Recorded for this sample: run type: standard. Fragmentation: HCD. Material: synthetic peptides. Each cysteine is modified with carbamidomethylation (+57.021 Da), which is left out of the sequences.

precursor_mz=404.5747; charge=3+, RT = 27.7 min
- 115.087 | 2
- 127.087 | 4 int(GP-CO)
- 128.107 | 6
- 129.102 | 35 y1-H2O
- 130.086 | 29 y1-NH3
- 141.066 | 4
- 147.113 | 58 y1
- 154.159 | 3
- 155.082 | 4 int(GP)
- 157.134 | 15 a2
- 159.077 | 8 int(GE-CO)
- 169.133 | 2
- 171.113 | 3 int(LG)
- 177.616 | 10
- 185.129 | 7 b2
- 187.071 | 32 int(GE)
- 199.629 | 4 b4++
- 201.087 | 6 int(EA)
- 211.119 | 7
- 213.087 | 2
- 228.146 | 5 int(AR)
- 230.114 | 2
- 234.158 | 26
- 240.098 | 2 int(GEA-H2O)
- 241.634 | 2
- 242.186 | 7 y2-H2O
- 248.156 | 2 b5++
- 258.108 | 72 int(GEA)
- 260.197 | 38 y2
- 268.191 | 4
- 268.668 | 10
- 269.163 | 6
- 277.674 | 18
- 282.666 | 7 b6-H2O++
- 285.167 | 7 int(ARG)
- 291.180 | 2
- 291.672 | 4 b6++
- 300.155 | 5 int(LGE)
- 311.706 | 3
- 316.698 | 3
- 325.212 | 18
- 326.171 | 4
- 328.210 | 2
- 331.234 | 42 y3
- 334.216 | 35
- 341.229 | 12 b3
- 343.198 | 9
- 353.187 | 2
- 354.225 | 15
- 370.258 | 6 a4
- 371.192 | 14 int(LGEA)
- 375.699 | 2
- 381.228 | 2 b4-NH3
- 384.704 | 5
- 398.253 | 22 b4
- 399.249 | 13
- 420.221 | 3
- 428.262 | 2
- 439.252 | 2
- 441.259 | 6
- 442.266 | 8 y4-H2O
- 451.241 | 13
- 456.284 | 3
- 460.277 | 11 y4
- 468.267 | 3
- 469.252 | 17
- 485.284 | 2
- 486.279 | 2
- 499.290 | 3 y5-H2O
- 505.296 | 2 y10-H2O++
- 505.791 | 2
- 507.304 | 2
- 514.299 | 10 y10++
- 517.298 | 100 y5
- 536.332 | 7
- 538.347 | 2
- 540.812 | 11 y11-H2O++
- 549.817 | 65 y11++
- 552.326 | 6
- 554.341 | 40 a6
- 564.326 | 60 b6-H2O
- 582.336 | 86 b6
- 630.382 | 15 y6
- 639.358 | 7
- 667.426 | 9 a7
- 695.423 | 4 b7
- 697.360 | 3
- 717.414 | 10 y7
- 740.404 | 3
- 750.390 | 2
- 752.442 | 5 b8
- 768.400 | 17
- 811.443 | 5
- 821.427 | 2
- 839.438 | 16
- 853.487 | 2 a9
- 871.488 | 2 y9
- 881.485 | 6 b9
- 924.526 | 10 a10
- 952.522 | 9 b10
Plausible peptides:
#1 LARGPSLGEALK (99%)
Modifications: none | Elemental formula: C53H94N16O16 | Cleavages seen: 11 of 11 | Measured neutral mass: 1210.702 Da | Stretches of unproven order: none